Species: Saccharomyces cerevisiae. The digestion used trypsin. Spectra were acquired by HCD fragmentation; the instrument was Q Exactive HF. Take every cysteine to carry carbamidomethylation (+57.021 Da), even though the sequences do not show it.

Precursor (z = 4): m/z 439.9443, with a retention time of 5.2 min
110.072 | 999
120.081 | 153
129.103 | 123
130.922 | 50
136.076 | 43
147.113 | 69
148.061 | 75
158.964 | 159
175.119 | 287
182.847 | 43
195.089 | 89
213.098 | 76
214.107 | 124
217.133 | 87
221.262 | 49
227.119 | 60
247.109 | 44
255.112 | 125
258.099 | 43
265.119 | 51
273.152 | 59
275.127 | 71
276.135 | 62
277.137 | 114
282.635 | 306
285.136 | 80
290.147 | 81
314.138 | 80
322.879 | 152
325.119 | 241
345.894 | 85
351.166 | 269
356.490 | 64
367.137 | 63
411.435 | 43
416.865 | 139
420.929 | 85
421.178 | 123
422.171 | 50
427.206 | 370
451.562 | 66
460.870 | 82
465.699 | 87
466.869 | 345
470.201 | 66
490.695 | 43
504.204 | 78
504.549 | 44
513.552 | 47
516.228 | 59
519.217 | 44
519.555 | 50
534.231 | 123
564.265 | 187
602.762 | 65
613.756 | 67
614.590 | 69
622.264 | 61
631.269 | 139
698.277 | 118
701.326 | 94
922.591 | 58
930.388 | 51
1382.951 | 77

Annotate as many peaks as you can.
y(1) 175.119, y(2) 290.147, y(3) 427.206, y(3)^2+ 214.107, y(4) 564.265, y(4)^2+ 282.635, y(5) 701.326, y(5)^2+ 351.166, y(7) 930.388, y(7)^2+ 465.699, y(8)^2+ 534.231, y(8)^3+ 356.490, y(9)^2+ 602.762, y(10)^2+ 631.269, y(10)^3+ 421.178, y(11)^3+ 466.869, y(13)^4+ 411.435, y(10)-18^2+ 622.264, internal HG 195.089, internal HH 275.127, internal FH 285.136, internal HND 367.137, imm(H) 110.072, imm(F) 120.081

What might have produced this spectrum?
1. NPFHGHHNDHHHDR (0.99)